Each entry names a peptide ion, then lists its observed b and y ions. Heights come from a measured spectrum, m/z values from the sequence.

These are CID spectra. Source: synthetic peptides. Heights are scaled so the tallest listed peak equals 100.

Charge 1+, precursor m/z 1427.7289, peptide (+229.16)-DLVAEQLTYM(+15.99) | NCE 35
430.164 3 y3
458.281 11 b2
557.350 29 b3
628.387 24 b4
757.429 45 b5
885.488 85 b6
970.455 8 y8
998.572 100 b7
1083.539 2 y9
1099.620 74 b8
1262.683 34 b9

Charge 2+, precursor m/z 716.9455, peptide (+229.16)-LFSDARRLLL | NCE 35
343.254 12 b1
371.258 3 y6^2
460.264 1 b6^2
472.288 1 y8^2
490.323 8 b2
514.371 12 y4
538.314 13 b7^2
545.822 14 y9^2
577.355 8 b3
594.856 25 b8^2
651.398 49 b9^2
670.472 4 y5
692.382 100 b4
741.509 70 y6
763.419 3 b5
856.536 3 y7
919.520 7 b6
943.568 3 y8
1075.621 3 b7
1090.637 4 y9

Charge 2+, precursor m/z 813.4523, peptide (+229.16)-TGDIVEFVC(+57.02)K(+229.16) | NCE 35
331.218 6 b1
376.276 12 y1
388.239 4 b2
503.266 100 b3
536.306 27 y2
616.350 22 b4
635.375 16 y3
715.419 24 b5
782.443 35 y4
844.461 29 b6
911.486 32 y5
991.530 19 b7
1010.554 29 y6
1090.598 18 b8
1123.638 87 y7
1238.665 5 y8
1250.629 6 b9
1295.687 12 y9